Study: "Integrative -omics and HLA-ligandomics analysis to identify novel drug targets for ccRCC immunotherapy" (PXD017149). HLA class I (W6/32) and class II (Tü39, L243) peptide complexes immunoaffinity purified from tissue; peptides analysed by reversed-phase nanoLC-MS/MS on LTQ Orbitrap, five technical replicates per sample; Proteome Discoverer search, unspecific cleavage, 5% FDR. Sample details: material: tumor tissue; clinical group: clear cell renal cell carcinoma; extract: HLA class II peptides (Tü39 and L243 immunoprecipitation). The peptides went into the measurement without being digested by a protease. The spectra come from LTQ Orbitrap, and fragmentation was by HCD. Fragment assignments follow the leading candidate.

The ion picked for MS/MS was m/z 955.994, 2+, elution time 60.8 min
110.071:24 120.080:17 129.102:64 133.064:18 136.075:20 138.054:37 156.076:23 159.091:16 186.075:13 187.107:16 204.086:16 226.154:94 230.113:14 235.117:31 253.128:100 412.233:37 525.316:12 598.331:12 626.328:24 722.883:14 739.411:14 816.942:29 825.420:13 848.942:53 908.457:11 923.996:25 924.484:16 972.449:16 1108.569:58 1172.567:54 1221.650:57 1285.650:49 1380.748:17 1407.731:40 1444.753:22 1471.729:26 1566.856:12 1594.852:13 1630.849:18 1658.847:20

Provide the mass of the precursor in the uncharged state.
1909.973 Da; that is (m/z − 1.00728) times 2.

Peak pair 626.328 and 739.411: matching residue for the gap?
The two peaks differ by 113.083; this matches leucine or isoleucine (L/I), residue mass 113.084.

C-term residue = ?
Histidine, i.e. H.

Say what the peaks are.
156.076: y1 +H, 253.128: y2 +P, 825.420: y7, 972.449: y8 +M[Oxidation], 1172.567: y10 +SI, 1285.650: y11 +I, 1471.729: y12 +W, 848.942: y14++ +PK, 626.328: b5, 739.411: b6 +I, 1658.847: b14, 235.117: y2-H2O, 908.457: y8-CH4SO, 1108.569: y10-CH4SO, 1221.650: y11-CH4SO, 1407.731: y12-CH4SO, 816.942: y14-CH4SO++, 1594.852: b14-CH4SO, 187.107: a2, 598.331: a5, 1630.849: a14, 923.996: prec-CH4SO++, 412.233: int PKW, 525.316: int PKWI, 110.071: immonium H, 159.091: immonium W

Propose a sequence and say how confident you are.
DVPKWISIM[Oxidation]TERSVPH
Estimated confidence: high

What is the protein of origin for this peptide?
Annexin A2 (ANXA2, P07355), residues 209 to 224; it is shared, with other genes numbering 1.

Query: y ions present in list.
y1, y2, y7, y8, y10, y11, y12 and y14.

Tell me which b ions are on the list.
b5, b6 and b14.